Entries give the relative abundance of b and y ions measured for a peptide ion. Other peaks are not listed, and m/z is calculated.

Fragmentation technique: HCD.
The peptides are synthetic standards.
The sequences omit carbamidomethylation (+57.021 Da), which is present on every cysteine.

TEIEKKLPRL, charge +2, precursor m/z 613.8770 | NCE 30
132.102 | 15.5 y1 / 231.098 | 100.0 b2 / 344.182 | 38.6 b3 / 377.769 | 30.3 y6^2 / 385.256 | 61.7 y3
442.290 | 23.4 y7^2 / 473.224 | 17.5 b4 / 498.340 | 63.8 y4 / 498.832 | 94.2 y8^2 / 626.435 | 100.0 y5
754.530 | 76.7 y6 / 996.656 | 22.1 y8

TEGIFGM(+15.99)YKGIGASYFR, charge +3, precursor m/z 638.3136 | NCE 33
175.119 | 35.9 y1 / 231.098 | 65.3 b2 / 243.129 | 14.2 y3^2 / 288.119 | 63.1 b3 / 485.251 | 5.4 y3
499.775 | 5.9 y9^2 / 572.283 | 14.0 y4 / 581.306 | 6.5 y10^2 / 643.320 | 5.3 y5 / 683.335 | 31.1 y12^2
700.341 | 59.4 y6 / 756.869 | 44.6 y13^2 / 813.411 | 24.2 y14^2 / 813.425 | 24.2 y7 / 841.922 | 37.9 y15^2
870.447 | 100.0 y8 / 998.542 | 27.6 y9 / 1161.605 | 20.8 y10

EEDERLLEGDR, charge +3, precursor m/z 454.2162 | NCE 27
174.087 | 0.7 y3^2 / 175.119 | 16.9 y1 / 238.609 | 0.8 y4^2 / 259.092 | 2.3 b2 / 290.146 | 2.7 y2
295.151 | 2.6 y5^2 / 330.135 | 1.8 b5^2 / 347.167 | 44.0 y3 / 351.693 | 0.2 y6^2 / 374.119 | 0.2 b3
386.677 | 0.2 b6^2 / 429.743 | 21.5 y7^2 / 476.210 | 100.0 y4 / 494.265 | 41.5 y8^2 / 551.778 | 96.6 y9^2
589.294 | 21.6 y5 / 616.299 | 13.8 y10^2 / 659.263 | 0.7 b5 / 702.378 | 3.2 y6 / 772.347 | 1.3 b6
885.431 | 0.2 b7

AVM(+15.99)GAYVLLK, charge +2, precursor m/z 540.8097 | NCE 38
147.113 | 96.9 y1 / 171.113 | 100.0 b2 / 260.197 | 69.7 y2 / 318.148 | 16.5 b3 / 373.281 | 76.5 y3
375.170 | 27.9 b4 / 455.757 | 5.0 y8^2 / 472.349 | 41.0 y4 / 505.291 | 9.2 y9^2 / 609.270 | 7.6 b6
635.413 | 35.4 y5 / 763.471 | 79.2 y7 / 910.507 | 29.7 y8

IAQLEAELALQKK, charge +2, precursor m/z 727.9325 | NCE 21
147.113 | 12.1 y1 / 275.208 | 12.2 y2 / 313.187 | 54.2 b3 / 426.271 | 16.1 b4 / 516.350 | 13.9 y4
555.314 | 16.0 b5 / 587.388 | 33.0 y5 / 626.351 | 11.9 b6 / 635.872 | 100.0 y11^2 / 671.390 | 71.5 y12^2
700.472 | 13.3 y6 / 829.514 | 31.2 y7 / 868.477 | 13.2 b8 / 900.551 | 43.5 y8 / 939.515 | 45.1 b9
1029.594 | 63.6 y9 / 1052.599 | 15.9 b10 / 1142.678 | 42.1 y10

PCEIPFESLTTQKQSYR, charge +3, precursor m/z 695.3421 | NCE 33
175.119 | 27.1 y1 / 258.091 | 45.4 b2 / 387.133 | 70.9 b3 / 425.214 | 13.0 y3 / 455.741 | 5.9 y7^2
500.217 | 35.3 b4 / 506.265 | 7.0 y8^2 / 553.273 | 25.8 y4 / 597.270 | 6.5 b5 / 606.323 | 12.2 y10^2
670.844 | 9.4 y11^2 / 681.368 | 25.4 y5 / 744.378 | 23.9 y12^2 / 792.904 | 100.0 y13^2 / 809.426 | 21.3 y6
830.406 | 6.6 b14^2 / 849.446 | 19.9 y14^2 / 910.474 | 37.7 y7 / 960.413 | 6.3 b8 / 993.983 | 7.7 y16^2
1011.522 | 60.5 y8 / 1124.606 | 17.6 y9 / 1211.638 | 30.2 y10 / 1340.680 | 19.7 y11 / 1584.802 | 16.7 y13

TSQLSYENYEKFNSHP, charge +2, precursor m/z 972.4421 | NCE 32
116.071 | 13.9 y1 / 253.130 | 30.5 y2 / 317.146 | 100.0 b3 / 430.230 | 38.6 b4 / 601.273 | 47.0 y5
729.368 | 42.8 y6 / 814.373 | 26.5 y13^2 / 858.410 | 26.7 y7 / 914.910 | 26.9 b15^2 / 1021.474 | 31.2 y8
1264.559 | 47.0 y10 / 1427.623 | 37.7 y11 / 1514.655 | 61.6 y12

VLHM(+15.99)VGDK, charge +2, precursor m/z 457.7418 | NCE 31
147.113 | 43.8 y1 / 213.160 | 16.9 b2 / 262.140 | 3.7 y2 / 319.161 | 12.2 y3 / 350.219 | 21.4 b3
351.666 | 100.0 y6^2 / 408.208 | 55.3 y7^2 / 418.230 | 13.3 y4 / 565.265 | 26.4 y5 / 702.324 | 68.6 y6
815.408 | 4.2 y7

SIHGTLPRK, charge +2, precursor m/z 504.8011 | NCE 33
147.113 | 1.5 y1 / 201.123 | 1.9 b2 / 303.214 | 0.4 y2 / 336.214 | 1.0 y6^2 / 338.182 | 15.7 b3
395.204 | 2.0 b4 / 400.267 | 7.0 y3 / 404.743 | 100.0 y7^2 / 431.748 | 1.4 b8^2 / 461.285 | 2.3 y8^2
496.251 | 0.6 b5 / 513.351 | 5.2 y4 / 614.398 | 12.2 y5 / 671.420 | 71.6 y6 / 808.479 | 19.9 y7

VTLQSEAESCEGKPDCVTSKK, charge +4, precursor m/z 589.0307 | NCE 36
147.113 | 19.8 y1 / 201.123 | 37.9 b2 / 232.147 | 2.5 y4^2 / 275.208 | 13.1 y2 / 312.160 | 4.6 y8^3
362.240 | 14.2 y3 / 442.266 | 8.0 b4 / 463.287 | 34.9 y4 / 467.737 | 20.2 y8^2 / 470.223 | 4.7 y12^3
529.298 | 4.0 b5 / 531.784 | 3.9 y9^2 / 560.295 | 17.7 y10^2 / 562.356 | 6.4 y5 / 624.816 | 19.4 y11^2
658.341 | 8.0 b6 / 704.832 | 22.2 y12^2 / 722.387 | 19.3 y6 / 729.378 | 5.2 b7 / 748.348 | 44.2 y13^2
812.869 | 14.4 y14^2 / 837.413 | 6.6 y7 / 848.387 | 18.3 y15^2 / 912.909 | 3.4 y16^2 / 934.466 | 100.0 y8
956.425 | 15.0 y17^2 / 1062.561 | 3.9 y9 / 1119.583 | 15.4 y10 / 1248.625 | 5.7 y11

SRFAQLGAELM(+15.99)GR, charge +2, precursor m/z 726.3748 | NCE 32
175.119 | 85.7 y1 / 232.140 | 25.6 y2 / 244.140 | 59.3 b2 / 462.246 | 38.7 b4 / 749.361 | 53.1 y7
831.447 | 23.3 b8 / 960.490 | 100.0 b9 / 1073.574 | 47.3 b10 / 1208.609 | 33.0 y11

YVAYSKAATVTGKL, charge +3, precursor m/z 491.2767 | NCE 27
132.102 | 1.5 y1 / 209.637 | 0.3 y4^2 / 259.171 | 0.3 y5^2 / 260.197 | 3.0 y2 / 263.139 | 24.2 b2
317.218 | 4.2 y3 / 334.176 | 4.2 b3 / 418.266 | 7.9 y4 / 444.779 | 2.2 y9^2 / 488.295 | 9.2 y10^2
497.239 | 0.3 b4 / 517.334 | 3.0 y5 / 569.827 | 13.5 y11^2 / 605.346 | 100.0 y12^2 / 618.382 | 4.0 y6
654.880 | 12.2 y13^2 / 689.419 | 3.5 y7 / 760.456 | 7.2 y8 / 783.404 | 0.4 b7 / 854.441 | 0.7 b8
888.551 | 2.1 y9 / 955.488 | 0.7 b9 / 975.583 | 4.5 y10